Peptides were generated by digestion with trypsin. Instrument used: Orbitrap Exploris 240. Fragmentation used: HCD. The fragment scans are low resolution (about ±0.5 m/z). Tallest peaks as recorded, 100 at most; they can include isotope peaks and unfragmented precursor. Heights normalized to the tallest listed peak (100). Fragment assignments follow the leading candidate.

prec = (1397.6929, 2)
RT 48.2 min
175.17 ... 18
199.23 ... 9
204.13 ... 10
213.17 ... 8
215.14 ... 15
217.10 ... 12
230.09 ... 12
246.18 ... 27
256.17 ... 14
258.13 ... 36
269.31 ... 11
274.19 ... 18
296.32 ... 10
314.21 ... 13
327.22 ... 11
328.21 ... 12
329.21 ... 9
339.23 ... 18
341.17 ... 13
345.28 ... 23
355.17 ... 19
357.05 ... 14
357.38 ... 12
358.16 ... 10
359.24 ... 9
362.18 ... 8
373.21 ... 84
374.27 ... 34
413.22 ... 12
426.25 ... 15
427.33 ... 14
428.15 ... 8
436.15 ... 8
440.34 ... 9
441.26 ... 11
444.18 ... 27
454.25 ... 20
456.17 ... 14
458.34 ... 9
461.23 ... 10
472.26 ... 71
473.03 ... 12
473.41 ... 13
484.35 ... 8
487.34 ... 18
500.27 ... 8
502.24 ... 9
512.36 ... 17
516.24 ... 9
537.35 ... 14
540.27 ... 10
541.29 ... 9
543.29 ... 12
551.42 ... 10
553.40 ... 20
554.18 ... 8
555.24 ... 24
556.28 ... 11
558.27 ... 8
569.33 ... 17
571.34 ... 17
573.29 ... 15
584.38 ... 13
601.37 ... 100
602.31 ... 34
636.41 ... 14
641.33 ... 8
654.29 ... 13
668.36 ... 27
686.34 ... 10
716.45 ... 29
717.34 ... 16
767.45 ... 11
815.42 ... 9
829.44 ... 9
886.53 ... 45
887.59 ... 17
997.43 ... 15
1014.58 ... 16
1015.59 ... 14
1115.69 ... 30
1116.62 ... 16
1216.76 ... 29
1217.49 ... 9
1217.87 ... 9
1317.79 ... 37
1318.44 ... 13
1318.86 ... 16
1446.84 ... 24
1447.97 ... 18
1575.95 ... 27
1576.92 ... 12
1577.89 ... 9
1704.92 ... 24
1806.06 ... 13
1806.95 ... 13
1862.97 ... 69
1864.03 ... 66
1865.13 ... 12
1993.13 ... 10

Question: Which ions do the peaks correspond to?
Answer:
* 175.17 = y1 +R
* 246.18 = y2 +A
* 487.34 = y4 +LQ
* 601.37 = y5 +N
* 716.45 = y6 +D
* 829.44 = y7 +L
* 886.53 = y8 +G
* 1014.58 = y9 +Q
* 1115.69 = y10 +T
* 1216.76 = y11 +T
* 1317.79 = y12 +T
* 1446.84 = y13 +E
* 1575.95 = y14 +E
* 1704.92 = y15 +E
* 1806.06 = y16 +T
* 1862.97 = y17 +G
* 215.14 = b2 +VD
* 373.21 = b4 +TG
* 472.26 = b5 +V
* 571.34 = b6 +V
* 584.38 = y5-NH3
* 355.17 = b4-H2O
* 454.25 = b5-H2O
* 553.40 = b6-H2O
* 767.45 = b8-H2O
* 345.28 = a4
* 543.29 = a6
* 602.31 = y5 M+1
* 717.34 = y6 M+1
* 887.59 = y8 M+1
* 1116.62 = y10 M+1
* 1447.97 = y13 M+1
* 1576.92 = y14 M+1
* 1806.95 = y16 M+1
* 1864.03 = y17 M+1

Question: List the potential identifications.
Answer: VDTGVVTLFGTEEETTTQGLDNLQAR
Reliability: high
Other candidates: nothing close

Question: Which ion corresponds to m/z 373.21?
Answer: At m/z 373.21 the ion is b4, which denotes the first 4 residues (VDTG), charge 1+.

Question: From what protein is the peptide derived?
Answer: Fructose-bisphosphate aldolase (LOC550785, A0A7M7R9E8), residues 111 to 136.

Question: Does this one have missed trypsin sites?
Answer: None were missed.

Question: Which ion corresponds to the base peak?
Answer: The peak at m/z 601.37 is y5: the last 5 residues (NLQAR), charge 1+.